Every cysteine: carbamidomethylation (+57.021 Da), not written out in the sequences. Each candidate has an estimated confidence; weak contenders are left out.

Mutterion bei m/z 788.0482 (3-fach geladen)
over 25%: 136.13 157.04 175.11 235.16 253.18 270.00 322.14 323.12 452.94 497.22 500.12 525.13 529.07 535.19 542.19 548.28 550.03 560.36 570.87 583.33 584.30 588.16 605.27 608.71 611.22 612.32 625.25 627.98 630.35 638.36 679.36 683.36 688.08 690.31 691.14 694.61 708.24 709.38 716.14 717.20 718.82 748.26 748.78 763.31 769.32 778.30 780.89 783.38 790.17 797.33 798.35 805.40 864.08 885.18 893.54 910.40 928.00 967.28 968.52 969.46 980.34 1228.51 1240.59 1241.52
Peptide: AHLFDVNLPDGNTYQESNTVK, probability 99%
Theoretical neutral mass: 2361.1237 Da; Precursor mass error: -0.4 ppm; Explained intensity: 21%; Backbone bonds with an ion: 9 of 20; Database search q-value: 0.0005; Source protein: Nitrilase/cyanide hydratase and apolipoprotein N-acyltransferase (Tery_1632, Q115B6); Location: 114-134; Order taken from the database: A1-L3, P9-D10, G11-Y14, Q15-E16, S17-K21
Fragment ions:
* 548.28 = y_5+
* 805.40 = y_7+
* 1240.59 = y_11+
* 783.38 = y_14++
* 322.14 = b_3+
* 235.16 = b_4++
* 584.30 = b_5+
* 683.36 = b_6+
* 797.33 = b_7+
* 910.40 = b_8+
* 136.13 = immonium Y
* 1241.52 = y_11+ 13C

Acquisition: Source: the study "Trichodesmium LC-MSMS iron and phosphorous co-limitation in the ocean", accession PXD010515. The sample analysed here came from Trichodesmium erythraeum IMS101. Digestion enzyme: trypsin. The mass spectrometer used for acquisition was Orbitrap Fusion. Expect fragment mass errors of up to 0.5 m/z.